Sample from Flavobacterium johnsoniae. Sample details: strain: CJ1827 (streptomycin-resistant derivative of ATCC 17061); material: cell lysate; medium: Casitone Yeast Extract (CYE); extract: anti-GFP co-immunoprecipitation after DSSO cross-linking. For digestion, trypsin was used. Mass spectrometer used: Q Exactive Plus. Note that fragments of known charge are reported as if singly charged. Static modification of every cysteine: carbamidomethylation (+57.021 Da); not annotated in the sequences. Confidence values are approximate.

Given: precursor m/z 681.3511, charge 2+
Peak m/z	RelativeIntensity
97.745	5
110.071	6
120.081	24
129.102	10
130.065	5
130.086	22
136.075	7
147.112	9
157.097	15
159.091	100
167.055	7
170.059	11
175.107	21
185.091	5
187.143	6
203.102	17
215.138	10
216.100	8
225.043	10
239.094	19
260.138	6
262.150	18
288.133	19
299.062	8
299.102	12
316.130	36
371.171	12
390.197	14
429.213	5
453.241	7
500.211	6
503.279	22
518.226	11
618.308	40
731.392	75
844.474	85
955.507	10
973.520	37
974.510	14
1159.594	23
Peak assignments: Imm-W = 159.09, y7 = 844.47, y6 = 731.39, y5 = 618.31, y8 = 973.52, int. WE = 316.13, y9 = 1159.59, y4 = 503.28, y1-NH3 = 130.09, a2 = 175.11, int. TW = 288.13, b2 = 203.10, y3 = 390.20, b3-H2O = 371.17, b4 = 518.23, y8-H2O = 955.51, y1-H2O = 129.10, y1 = 147.11, int. TW-CO = 260.14, b4-H2O = 500.21, b2-H2O = 185.09, int. WEI = 429.21
Candidate: TTWEIIDLNEK
Confidence in the match: 99%
PTMs: none
Error: +0.1 ppm
Explained intensity: 75%
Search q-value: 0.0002
Order not fixed by the main ion series: N9-E10